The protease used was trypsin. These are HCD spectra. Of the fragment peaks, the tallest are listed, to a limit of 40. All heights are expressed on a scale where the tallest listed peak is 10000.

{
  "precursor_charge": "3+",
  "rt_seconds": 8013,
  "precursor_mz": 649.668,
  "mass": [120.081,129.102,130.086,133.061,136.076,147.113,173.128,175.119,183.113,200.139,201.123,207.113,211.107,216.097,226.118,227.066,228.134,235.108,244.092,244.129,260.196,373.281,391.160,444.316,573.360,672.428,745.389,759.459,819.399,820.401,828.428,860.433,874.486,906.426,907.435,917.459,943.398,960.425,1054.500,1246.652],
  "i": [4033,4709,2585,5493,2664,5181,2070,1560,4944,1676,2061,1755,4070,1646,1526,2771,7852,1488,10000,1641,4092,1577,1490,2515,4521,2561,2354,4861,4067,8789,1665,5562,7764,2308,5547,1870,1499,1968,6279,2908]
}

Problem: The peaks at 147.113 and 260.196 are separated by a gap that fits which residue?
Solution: Gap of 113.083 observed, consistent with residue mass 113.084 for leucine or isoleucine (L/I).

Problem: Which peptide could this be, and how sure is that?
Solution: LNTEDKGDSLDSVEALIK
Probability: 0.99

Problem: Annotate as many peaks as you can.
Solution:
y1-18	129.10
y1-17	130.09
y1	147.11
SL-28 internal	173.13
SL-18 internal	183.11
a2	200.14
SL internal	201.12
b2-17	211.11
NT internal	216.10
b2	228.13
DK internal	244.13
y2	260.20
y3	373.28
y4	444.32
y5	573.36
y6	672.43
y14^2	745.39
y7	759.46
y16^2	860.43
y8	874.49
y17^2	917.46
b9-17	943.40
b9	960.43
y12	1246.65

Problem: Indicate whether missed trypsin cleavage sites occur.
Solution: 1 in total, after K6.

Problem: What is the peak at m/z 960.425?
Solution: m/z 960.425 represents b9, namely the first 9 residues (LNTEDKGDS), charge 1+.

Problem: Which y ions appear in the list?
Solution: y1, y2, y3, y4, y5, y6, y7, y8, y12, y14, y16 and y17.